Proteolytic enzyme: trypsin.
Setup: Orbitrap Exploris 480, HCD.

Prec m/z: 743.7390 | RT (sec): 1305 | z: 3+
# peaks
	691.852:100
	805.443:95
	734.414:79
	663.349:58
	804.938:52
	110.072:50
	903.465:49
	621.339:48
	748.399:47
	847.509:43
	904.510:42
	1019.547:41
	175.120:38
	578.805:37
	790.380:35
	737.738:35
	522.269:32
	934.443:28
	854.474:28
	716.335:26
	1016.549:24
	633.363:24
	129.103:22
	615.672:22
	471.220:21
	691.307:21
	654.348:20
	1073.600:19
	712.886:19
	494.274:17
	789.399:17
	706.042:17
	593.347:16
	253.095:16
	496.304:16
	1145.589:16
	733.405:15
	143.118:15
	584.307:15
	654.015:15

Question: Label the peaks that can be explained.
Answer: H immonium at 110.072, a2 at 143.118, y1 at 175.120, internal-DH at 253.095, a5 at 494.274, y4 at 496.304, b5 at 522.269, y10^2+ at 578.805, a6 at 593.347, b6 at 621.339, y5 at 633.363, y17^3+ at 654.015, b12-H2O^2+ at 654.348, b12^2+ at 663.349, y12^2+ at 691.852, y19^3+ at 706.042, b13^2+ at 712.886, b7 at 734.414, p-H2O^3+ at 737.738, b14^2+ at 748.399, y14^2+ at 804.938, y7 at 805.443, b8 at 847.509, y15^2+ at 854.474, y8 at 904.510, y9 at 1019.547, b10 at 1073.600

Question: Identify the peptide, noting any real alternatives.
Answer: LGVDHVILPEHDVATHLAHR
How sure: 99%